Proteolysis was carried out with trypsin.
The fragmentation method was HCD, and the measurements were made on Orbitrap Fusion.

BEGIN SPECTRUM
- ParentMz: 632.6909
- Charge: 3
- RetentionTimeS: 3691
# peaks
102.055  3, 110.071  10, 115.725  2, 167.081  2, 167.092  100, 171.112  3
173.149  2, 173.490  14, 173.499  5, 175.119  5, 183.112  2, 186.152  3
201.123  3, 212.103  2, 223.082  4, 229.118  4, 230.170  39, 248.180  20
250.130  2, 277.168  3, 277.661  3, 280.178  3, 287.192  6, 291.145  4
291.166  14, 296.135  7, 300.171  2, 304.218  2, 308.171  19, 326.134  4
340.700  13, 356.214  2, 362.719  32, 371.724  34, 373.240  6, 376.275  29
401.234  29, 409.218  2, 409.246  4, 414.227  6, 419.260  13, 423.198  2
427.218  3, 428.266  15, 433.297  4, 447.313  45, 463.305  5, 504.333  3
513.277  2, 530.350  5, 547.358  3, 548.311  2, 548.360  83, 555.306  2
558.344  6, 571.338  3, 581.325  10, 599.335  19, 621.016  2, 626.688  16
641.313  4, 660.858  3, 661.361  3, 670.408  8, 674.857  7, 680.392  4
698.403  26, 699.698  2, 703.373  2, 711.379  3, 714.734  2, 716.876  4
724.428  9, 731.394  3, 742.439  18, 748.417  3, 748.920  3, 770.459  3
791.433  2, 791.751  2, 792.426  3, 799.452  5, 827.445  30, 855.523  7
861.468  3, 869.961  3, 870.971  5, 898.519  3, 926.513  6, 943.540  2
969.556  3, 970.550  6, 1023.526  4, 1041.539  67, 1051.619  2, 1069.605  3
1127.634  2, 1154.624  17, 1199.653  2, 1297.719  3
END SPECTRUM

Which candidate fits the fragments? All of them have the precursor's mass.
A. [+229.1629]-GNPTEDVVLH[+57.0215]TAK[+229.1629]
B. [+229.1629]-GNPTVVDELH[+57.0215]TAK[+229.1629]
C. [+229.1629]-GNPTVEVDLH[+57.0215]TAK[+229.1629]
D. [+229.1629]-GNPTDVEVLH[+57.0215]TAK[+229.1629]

C = [+229.1629]-GNPTVEVDLH[+57.0215]TAK[+229.1629].

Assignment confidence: high, 90%
Peaks accounted for: {"376.275": "y(1)", "447.313": "y(2)", "548.360": "y(3)", "742.439": "y(4)", "371.724": "y(4)++", "855.523": "y(5)", "428.266": "y(5)++", "970.550": "y(6)", "1297.719": "y(9)", "748.417": "y(11)++", "287.192": "b(1)", "401.234": "b(2)", "599.335": "b(4)", "698.403": "b(5)", "827.445": "b(6)", "926.513": "b(7)", "1041.539": "b(8)", "1154.624": "b(9)", "674.857": "b(10)++", "530.350": "y(3)-H2O", "724.428": "y(4)-H2O", "362.719": "y(4)-H2O++", "419.260": "y(5)-H2O++", "581.325": "b(4)-H2O", "680.392": "b(5)-H2O", "1023.526": "b(8)-H2O", "373.240": "a(2)", "571.338": "a(4)", "670.408": "a(5)", "799.452": "a(6)", "898.519": "a(7)", "626.688": "p-H2O+++", "183.112": "int TV-H2O", "201.123": "int TV", "212.103": "int NP", "229.118": "int VE", "280.178": "int LH[+57.0215]-CO", "296.135": "int H[+57.0215]T", "308.171": "int LH[+57.0215]", "409.218": "int LH[+57.0215]T", "423.198": "int DLH[+57.0215]", "427.218": "int PTVE", "641.313": "int PTVEVD", "102.055": "Imm-E", "110.071": "Imm-H", "230.170": "tag ion", "748.920": "y(11)++ isotope"}